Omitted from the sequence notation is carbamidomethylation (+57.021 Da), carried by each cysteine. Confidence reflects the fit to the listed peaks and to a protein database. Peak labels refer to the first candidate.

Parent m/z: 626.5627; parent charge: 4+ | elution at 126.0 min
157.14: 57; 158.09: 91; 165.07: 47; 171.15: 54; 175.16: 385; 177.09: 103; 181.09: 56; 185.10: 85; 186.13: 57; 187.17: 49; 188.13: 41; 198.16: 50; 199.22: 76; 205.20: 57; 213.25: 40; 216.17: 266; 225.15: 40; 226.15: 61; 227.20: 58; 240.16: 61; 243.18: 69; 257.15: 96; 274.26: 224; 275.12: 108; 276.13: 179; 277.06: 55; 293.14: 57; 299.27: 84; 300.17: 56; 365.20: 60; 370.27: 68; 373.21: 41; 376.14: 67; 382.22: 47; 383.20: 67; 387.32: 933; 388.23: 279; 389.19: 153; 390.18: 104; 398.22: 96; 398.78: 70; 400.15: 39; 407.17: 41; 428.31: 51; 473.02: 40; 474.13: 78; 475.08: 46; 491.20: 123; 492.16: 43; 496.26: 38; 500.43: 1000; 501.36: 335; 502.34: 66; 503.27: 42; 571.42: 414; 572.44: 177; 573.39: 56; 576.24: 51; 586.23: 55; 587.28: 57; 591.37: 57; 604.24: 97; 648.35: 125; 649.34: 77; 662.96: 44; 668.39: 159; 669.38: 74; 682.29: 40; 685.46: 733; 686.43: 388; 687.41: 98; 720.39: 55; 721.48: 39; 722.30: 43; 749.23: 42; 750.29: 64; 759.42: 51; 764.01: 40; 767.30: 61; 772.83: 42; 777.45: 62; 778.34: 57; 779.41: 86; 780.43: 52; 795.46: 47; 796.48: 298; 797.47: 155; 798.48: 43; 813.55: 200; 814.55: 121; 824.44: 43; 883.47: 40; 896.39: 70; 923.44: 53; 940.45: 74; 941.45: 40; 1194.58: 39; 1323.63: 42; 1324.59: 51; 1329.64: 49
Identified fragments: y1 +R 175.16, y2 +V 274.26, y3 +L 387.32, y4 +I 500.43, y5 +A 571.42, y6 +N 685.46, y7 +Q 813.55, b2 +TN 216.17, b3 +C 376.14, b4 +D 491.20, b5 +L 604.24, b6 +Y 767.30, b7 +E 896.39, b10 +KLG 1194.58, b11 +E 1323.63, y1-H2O 157.14, y1-NH3 158.09, y2-NH3 257.15, y3-NH3 370.27, y6-NH3 668.39, y7-NH3 796.48, b2-H2O 198.16, b4-NH3 474.13, b5-H2O 586.23, b5-NH3 587.28, b6-NH3 750.29, y3 iso1 388.23, b4 iso1 492.16, y4 iso1 501.36, y5 iso1 572.44, y6-NH3 iso1 669.38, y6 iso1 686.43, y7-NH3 iso1 797.47, y7 iso1 814.55
Sequences that fit:
1) TNCDLYEKLGEYGFQNAILVR - 99%
Modifications: only the fixed ones; Bond coverage: 15 of 20; Source protein: Albumin (Alb, P07724); Location: 414-434; Residues the ladder does not order: T1-N2, K8-G10, Y12-F14

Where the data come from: The origin of the sample is Mus musculus. Protease: trypsin. Expect fragment mass errors of up to 0.5 m/z.